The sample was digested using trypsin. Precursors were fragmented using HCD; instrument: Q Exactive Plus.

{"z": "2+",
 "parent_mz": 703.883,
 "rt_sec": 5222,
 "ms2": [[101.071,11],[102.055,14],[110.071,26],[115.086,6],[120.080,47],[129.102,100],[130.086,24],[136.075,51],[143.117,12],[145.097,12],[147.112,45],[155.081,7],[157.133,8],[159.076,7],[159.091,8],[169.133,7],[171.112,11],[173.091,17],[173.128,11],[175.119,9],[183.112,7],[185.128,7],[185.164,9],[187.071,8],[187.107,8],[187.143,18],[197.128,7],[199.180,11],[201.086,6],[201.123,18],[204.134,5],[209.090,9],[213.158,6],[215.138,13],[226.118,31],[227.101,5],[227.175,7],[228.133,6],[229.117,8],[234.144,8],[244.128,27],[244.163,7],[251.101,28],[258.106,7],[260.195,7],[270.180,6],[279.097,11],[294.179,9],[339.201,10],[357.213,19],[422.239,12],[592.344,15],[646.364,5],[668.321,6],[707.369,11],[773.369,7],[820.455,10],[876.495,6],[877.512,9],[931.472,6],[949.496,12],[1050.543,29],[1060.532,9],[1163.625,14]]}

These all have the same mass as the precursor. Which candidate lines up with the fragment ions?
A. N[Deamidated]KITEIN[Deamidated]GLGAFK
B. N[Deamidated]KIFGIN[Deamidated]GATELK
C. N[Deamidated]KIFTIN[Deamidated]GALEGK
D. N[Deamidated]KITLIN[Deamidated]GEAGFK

Candidate A. Counting the matched b and y ions gives 12 for A, 7 for B, 7 for C and 9 for D.

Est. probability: 99%
Peak identities: 102.055 E immonium, 120.080 F immonium, 129.102 y1-H2O, 130.086 y1-NH3, 147.112 y1, 226.118 b2-H2O, 227.101 b2-NH3, 228.133 internal GLG, 244.128 b2, 294.179 y2, 339.201 b3-H2O, 357.213 b3, 422.239 y4, 592.344 y6, 646.364 y12++, 707.369 y7, 820.455 y8, 949.496 y9, 1050.543 y10, 1163.625 y11